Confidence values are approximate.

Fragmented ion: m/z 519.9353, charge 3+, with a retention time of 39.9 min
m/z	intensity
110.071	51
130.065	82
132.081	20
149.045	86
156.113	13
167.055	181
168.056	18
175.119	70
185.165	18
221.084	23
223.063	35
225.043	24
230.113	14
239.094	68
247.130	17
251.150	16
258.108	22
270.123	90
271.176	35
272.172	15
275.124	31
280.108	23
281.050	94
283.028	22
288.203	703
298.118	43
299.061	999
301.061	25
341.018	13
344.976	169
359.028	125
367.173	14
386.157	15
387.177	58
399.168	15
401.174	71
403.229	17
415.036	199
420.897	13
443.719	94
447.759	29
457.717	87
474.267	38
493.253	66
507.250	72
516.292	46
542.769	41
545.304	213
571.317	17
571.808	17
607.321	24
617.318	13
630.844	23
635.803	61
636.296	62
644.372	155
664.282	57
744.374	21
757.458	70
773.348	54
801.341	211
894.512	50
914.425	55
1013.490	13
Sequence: [Gln->pyro-Glu]-QWTQHHLVAADIR
Match confidence: firm, 99%
Explained intensity: 50%
Taxon: Homo sapiens
Assignments: 288.203 -> y2, 545.304 -> y5, 801.341 -> b6, 644.372 -> y6, 270.123 -> a2, 457.717 -> b7 2+, 507.250 -> b8 2+, 401.174 -> b6 2+, 175.119 -> y1, 757.458 -> y7, 635.803 -> b11 2+, 664.282 -> b5, 914.425 -> b7, 773.348 -> a6, 110.071 -> imm. H, 894.512 -> y8, 516.292 -> y9 2+, 298.118 -> b2, 542.769 -> b9 2+, 474.267 -> y4, 271.176 -> y2-NH3, 275.124 -> internal HH, 447.759 -> y8 2+, 630.844 -> y11 2+, 280.108 -> b2-H2O, 258.108 -> internal AAD, 403.229 -> y3, 571.317 -> y10-H2O 2+, 571.808 -> y10-NH3 2+, 247.130 -> internal HH-CO, 251.150 -> internal HL, 399.168 -> b3, 230.113 -> internal TQ, 367.173 -> internal TQH, 420.897 -> y11 3+, 1013.490 -> b8

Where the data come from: Sampled organism(s): Homo sapiens. Digestion enzyme: trypsin. Fragmentation = HCD.